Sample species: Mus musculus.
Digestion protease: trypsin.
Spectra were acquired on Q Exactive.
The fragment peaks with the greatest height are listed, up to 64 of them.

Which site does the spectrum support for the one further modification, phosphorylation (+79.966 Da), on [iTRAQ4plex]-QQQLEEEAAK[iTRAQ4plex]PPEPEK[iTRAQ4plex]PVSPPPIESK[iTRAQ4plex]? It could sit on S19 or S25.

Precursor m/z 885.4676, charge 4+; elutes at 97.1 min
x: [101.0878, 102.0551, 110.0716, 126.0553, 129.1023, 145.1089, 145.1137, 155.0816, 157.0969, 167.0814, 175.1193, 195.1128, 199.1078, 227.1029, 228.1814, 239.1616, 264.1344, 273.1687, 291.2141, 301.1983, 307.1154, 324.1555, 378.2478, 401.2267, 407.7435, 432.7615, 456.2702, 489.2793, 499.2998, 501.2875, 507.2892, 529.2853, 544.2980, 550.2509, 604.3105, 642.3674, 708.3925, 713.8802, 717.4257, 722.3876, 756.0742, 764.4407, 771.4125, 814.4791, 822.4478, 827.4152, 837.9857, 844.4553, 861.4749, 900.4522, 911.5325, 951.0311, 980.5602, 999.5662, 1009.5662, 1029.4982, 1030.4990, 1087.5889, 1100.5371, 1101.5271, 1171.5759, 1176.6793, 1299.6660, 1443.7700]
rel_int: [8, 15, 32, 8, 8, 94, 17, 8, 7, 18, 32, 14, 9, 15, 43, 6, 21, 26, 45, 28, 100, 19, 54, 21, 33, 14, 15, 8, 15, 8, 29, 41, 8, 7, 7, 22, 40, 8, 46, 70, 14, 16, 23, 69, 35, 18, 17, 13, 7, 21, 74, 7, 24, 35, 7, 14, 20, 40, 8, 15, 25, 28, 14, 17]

y2 at 378.2478, y6 at 814.4791 and y7 at 911.5325 will fit S19 but will not fit S25. Answer: S19 ([iTRAQ4plex]-QQQLEEEAAK[iTRAQ4plex]PPEPEK[iTRAQ4plex]PVS[Phospho]PPPIESK[iTRAQ4plex]).

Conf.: very strong
Peak labels: 102.0551 -> immonium E, 145.1089 -> cleaved tag, 195.1128 -> internal PP, 199.1078 -> internal PE-CO, 227.1029 -> internal PE, 273.1687 -> b1, 291.2141 -> y1, 324.1555 -> internal PPE, 378.2478 -> y2, 401.2267 -> b2, 407.7435 -> y6++, 456.2702 -> y7++, 489.2793 -> y3-H2O, 499.2998 -> internal PEK[iTRAQ4plex], 501.2875 -> a3, 507.2892 -> y3, 529.2853 -> b3, 550.2509 -> internal PPEPE, 642.3674 -> b4, 713.8802 -> b10-NH3++, 717.4257 -> y5, 722.3876 -> b10++, 771.4125 -> b5, 814.4791 -> y6, 822.4478 -> internal PPEPEK[iTRAQ4plex], 837.9857 -> y13-H3PO4++, 900.4522 -> b6, 911.5325 -> y7, 951.0311 -> y15-H3PO4++, 980.5602 -> y8-H3PO4, 999.5662 -> y16-H3PO4++, 1029.4982 -> b7, 1100.5371 -> b8, 1171.5759 -> b9, 1176.6793 -> y10-H3PO4, 1443.7700 -> b10